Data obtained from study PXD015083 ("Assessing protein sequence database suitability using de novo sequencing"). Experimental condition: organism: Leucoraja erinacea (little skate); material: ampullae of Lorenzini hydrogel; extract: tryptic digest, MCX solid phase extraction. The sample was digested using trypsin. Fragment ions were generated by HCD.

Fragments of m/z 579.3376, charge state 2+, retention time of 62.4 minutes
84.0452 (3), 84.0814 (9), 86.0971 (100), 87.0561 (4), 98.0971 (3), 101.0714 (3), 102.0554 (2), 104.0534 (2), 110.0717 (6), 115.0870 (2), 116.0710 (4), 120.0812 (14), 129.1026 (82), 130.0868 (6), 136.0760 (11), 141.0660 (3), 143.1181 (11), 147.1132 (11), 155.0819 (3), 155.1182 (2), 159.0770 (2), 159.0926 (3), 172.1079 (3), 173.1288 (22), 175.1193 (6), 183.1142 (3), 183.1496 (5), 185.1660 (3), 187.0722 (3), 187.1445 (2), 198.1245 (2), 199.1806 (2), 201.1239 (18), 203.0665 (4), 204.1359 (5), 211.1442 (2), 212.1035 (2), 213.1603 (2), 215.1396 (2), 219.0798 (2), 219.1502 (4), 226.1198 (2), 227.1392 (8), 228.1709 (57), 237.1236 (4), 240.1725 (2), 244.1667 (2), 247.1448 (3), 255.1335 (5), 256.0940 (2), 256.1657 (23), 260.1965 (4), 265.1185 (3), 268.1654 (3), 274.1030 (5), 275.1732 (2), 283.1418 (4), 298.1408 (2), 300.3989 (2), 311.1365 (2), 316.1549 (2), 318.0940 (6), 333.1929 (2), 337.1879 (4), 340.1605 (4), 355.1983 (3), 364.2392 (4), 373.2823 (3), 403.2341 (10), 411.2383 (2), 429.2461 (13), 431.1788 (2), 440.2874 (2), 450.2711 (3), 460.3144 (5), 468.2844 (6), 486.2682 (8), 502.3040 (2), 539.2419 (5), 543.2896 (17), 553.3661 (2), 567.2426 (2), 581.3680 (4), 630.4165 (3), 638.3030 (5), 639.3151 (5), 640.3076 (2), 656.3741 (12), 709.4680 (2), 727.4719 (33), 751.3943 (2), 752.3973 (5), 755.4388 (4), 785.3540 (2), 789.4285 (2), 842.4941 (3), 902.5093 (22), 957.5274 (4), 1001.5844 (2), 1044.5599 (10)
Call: [Carbamidomethyl]-VVFVLGGPGAGK
Probability: 85%
Lower-ranked matches: anything else, probability 15%
Modifications: carbamidomethylation on the N-terminus
Intensity explained: 57%
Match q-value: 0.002
Precursor neutral mass: 1156.661 Da
Order not shown by the fragments: P8-G9
Peaks accounted for: K-NH3 immonium 84.0814, L/I immonium 86.0971, F immonium 120.0812, a1 129.1026, y1-NH3 130.0868, y1 147.1132, internal GP 155.0819, internal VL-CO 185.1660, y2 204.1359, internal GGP 212.1035, internal VL 213.1603, internal VF-CO 219.1502, internal PGA 226.1198, a2 228.1709, internal VF 247.1448, b2 256.1657, y3 275.1732, internal GPGA 283.1418, b3 403.2341, y5 429.2461, y6 486.2682, b4 502.3040, y7 543.2896, y8 656.3741, y9 755.4388, y10 902.5093, y11 1001.5844